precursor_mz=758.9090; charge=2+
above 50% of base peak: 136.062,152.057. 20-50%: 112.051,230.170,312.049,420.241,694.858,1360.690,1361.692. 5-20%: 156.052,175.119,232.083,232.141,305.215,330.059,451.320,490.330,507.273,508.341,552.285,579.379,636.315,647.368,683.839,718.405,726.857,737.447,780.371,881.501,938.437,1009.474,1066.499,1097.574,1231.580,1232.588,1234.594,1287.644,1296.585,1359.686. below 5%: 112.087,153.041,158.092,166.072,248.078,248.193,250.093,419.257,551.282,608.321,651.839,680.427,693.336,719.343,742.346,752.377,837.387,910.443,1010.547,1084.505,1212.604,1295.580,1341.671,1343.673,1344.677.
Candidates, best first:
* (+304.21)-DSEGSGTAGK(+304.21), firm, 99%
Modified residues: a TMTpro tag on the N-terminus and a TMTpro tag on K10
Elemental formula: C50[13C]14H107N13[15N]4O24
Calculated monoisotopic mass: 1515.8026 Da
Share of listed intensity explained: 22%
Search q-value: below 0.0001
Neutral mass: 1515.803 Da
Residues whose order the peaks leave open: none
What each peak is:
305.215: tag ion
420.241: b1
451.320: y1
490.330: y2-H2O
507.273: b2
508.341: y2
579.379: y3
608.321: a3
636.315: b3
680.427: y4
693.336: b4
737.447: y5
752.377: a5
780.371: b5
837.387: b6
881.501: y7
910.443: a7
938.437: b7
1009.474: b8
1010.547: y8
1066.499: b9
1097.574: y9

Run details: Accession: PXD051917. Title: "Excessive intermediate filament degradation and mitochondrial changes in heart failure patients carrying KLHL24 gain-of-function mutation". The sample comes from Homo sapiens. Cardiomyocytes were lysed in SDS, reduced, alkylated, digested with trypsin, labelled with TMTpro, pooled and split into 20 high-pH fractions. FFPE heart tissue was digested label-free. Both were run on nanoLC C18 with Orbitrap Exploris 480 DDA. The protein sample was treated with trypsin for digestion. The peptide ions were fragmented by HCD; the mass spectrometer was Orbitrap Exploris 480.